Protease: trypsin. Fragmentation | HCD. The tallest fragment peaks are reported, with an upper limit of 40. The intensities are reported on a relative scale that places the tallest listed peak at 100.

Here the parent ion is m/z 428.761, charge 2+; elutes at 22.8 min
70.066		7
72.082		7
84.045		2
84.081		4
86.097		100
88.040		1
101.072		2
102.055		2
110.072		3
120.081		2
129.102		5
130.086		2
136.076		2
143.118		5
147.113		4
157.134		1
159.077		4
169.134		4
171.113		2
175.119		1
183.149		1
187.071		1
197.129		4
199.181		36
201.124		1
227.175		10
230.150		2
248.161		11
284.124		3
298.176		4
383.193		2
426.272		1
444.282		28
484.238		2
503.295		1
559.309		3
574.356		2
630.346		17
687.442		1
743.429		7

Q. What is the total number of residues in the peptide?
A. Its length is 8 residues.

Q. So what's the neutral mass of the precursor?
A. Using (m/z − 1.00728) × 2, the mass is 855.507 Da.

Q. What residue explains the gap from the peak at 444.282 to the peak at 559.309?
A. It works out to 115.027, which fits aspartate (D) (residue mass 115.027).

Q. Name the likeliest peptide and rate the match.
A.
#1 LLADPVTK (0.99)

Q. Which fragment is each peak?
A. 147.113: y1 | 248.161: y2 | 444.282: y4 | 559.309: y5 | 630.346: y6 | 743.429: y7 | 227.175: b2 | 129.102: y1-H2O | 130.086: y1-NH3 | 230.150: y2-H2O | 426.272: y4-H2O | 199.181: a2 | 159.077: internal-AD-CO | 169.134: internal-PV-CO | 187.071: internal-AD | 197.129: internal-PV | 201.124: internal-VT | 284.124: internal-ADP | 298.176: internal-PVT | 383.193: internal-ADPV | 70.066: immonium P | 72.082: immonium V | 84.081: immonium K-NH3 | 86.097: immonium L/I | 88.040: immonium D

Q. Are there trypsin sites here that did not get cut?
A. It has none.

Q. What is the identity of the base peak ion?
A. At m/z 86.097: immonium L/I, corresponding to the immonium ion of leucine or isoleucine.